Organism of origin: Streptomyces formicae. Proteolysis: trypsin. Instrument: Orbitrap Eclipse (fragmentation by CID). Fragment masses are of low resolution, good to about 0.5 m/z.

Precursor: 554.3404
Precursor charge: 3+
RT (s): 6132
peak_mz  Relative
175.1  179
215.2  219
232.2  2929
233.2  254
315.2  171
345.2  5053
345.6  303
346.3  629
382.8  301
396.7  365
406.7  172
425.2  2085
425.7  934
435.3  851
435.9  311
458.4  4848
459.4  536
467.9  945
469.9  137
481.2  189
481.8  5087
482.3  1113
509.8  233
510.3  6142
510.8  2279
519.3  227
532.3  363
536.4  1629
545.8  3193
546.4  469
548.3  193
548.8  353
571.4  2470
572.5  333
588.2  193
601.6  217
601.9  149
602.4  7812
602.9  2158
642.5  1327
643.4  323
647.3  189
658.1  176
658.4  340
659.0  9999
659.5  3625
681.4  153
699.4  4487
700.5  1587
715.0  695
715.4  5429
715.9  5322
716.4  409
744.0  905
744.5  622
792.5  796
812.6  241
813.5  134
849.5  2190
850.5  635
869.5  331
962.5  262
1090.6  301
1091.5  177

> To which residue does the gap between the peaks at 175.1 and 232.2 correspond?
They sit 57.1 apart, and that matches glycine (G) (residue mass 57.0).

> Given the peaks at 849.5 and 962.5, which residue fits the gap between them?
The difference is 113.0, which corresponds to leucine or isoleucine (L/I), residue mass 113.1.

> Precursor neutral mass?
1659.999 Da, i.e. (m/z − 1.00728) × 3.

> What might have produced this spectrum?
1. [TMTpro]-IGGPYGIGALLLGR [confident]

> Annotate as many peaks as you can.
y(1) = 175.1, y(2)-17 = 215.2, y(2) = 232.2, y(3) = 345.2, b(6)^2 = 425.2, y(9)^2 = 435.3, y(4) = 458.4, y(4) iso1 = 459.4, b(7)^2 = 481.8, b(8)^2 = 510.3, b(3) = 532.3, b(9)^2 = 545.8, y(5) = 571.4, y(5) iso1 = 572.5, b(10)^2 = 602.4, y(6) = 642.5, y(6) iso1 = 643.4, b(11)^2 = 659.0, y(7) = 699.4, y(7) iso1 = 700.5, b(12)^2 = 715.4, b(13)^2 = 744.0, b(5) = 792.5, y(8) = 812.6, y(8) iso1 = 813.5, b(6) = 849.5, b(6) iso1 = 850.5, y(9) = 869.5, b(7) = 962.5, b(9) = 1090.6, b(9) iso1 = 1091.5

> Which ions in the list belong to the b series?
b3, b5, b6, b7, b8, b9, b10, b11, b12 and b13.

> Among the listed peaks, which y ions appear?
y1, y2, y3, y4, y5, y6, y7, y8 and y9.